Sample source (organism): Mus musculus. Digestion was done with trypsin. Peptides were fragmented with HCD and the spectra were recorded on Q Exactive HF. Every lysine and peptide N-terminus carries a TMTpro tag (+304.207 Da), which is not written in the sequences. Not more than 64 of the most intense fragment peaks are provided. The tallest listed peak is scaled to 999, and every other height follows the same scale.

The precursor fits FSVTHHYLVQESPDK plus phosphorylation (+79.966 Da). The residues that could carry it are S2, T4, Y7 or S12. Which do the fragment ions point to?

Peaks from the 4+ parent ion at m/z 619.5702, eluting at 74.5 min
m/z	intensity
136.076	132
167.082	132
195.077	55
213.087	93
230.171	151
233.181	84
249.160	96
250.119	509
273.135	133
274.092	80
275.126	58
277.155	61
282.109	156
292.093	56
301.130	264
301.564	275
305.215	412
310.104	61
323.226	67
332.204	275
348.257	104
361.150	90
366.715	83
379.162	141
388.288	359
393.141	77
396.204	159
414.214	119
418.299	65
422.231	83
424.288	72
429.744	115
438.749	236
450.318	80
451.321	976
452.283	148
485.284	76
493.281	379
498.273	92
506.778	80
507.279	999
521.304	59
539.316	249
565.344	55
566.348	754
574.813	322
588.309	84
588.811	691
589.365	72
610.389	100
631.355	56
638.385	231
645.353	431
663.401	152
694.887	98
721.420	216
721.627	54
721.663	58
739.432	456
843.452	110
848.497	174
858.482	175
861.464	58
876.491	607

S12 is the modified position, so the peptide reads FSVTHHYLVQES[Phospho]PDK. The observation of b7++ at 588.811, b8++ at 645.353 and b9++ at 694.887 is consistent with S12 and inconsistent with Y7. Fits S12, not T4: b7++ at 588.811, b4 at 739.432 and b5 at 876.491. There is a fit between b7++ at 588.811, b4 at 739.432 and b5 at 876.491 and S12, and none between b7++ at 588.811, b4 at 739.432 and b5 at 876.491 and S2.

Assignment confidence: confident, 99%
Assignments:
136.076  imm. Y
213.087  int(PD)
249.160  int(YL-CO)
273.135  int(HY-CO)
275.126  int(HH)
277.155  int(YL)
301.130  int(HY)
305.215  cleaved tag
332.204  y3++
366.715  y4-H3PO4++
414.214  int(HYL)
424.288  a1
429.744  b5-H2O++
438.749  b5++
451.321  y1
452.283  b1
498.273  b6-H2O++
507.279  b6++
521.304  b2-H2O
539.316  b2
566.348  y2
588.811  b7++
610.389  a3
638.385  b3
645.353  b8++
663.401  y3
694.887  b9++
721.420  b4-H2O
739.432  b4
848.497  a5
858.482  b5-H2O
861.464  y5-H3PO4
876.491  b5